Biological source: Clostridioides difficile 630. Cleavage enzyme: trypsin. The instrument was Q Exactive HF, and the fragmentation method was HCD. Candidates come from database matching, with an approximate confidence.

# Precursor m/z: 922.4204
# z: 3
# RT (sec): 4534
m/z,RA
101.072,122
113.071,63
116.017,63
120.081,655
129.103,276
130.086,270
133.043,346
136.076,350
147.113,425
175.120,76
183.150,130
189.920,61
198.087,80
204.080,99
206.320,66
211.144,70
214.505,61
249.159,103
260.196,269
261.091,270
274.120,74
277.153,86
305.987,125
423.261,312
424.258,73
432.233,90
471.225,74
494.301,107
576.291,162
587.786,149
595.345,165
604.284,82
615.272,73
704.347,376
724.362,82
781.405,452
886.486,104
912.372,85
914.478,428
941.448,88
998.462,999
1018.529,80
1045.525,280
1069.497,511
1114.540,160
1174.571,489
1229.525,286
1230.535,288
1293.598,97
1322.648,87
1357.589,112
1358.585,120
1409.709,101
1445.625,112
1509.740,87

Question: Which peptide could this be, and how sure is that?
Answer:
  GSQFRQPLMEFSGAC[Carbamidomethyl]AGC[Carbamidomethyl]GETAYIK | secure

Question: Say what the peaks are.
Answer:
101.07	Q immonium
120.08	F immonium
129.10	y1-H2O
130.09	y1-NH3
133.04	C(cam) immonium
136.08	Y immonium
147.11	y1
183.15	internal-PL-CO
211.14	internal-PL
249.16	internal-YI-CO
260.20	y2
261.09	internal-ME
277.15	internal-YI
423.26	y3
432.23	internal-QFR
471.23	y8^2
494.30	y4
576.29	b5
587.79	b10^2
595.35	y5
615.27	y11^2
704.35	b6
781.41	y7
886.49	a8
914.48	b8
941.45	y8
998.46	y9
1045.53	b9
1069.50	y10
1174.57	b10
1229.53	y11
1230.54	y11 13C
1357.59	y13
1358.59	y13 13C

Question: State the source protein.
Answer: Pyruvate:ferredoxin oxidoreductase (pfo, Q183B6), residues 801 to 825.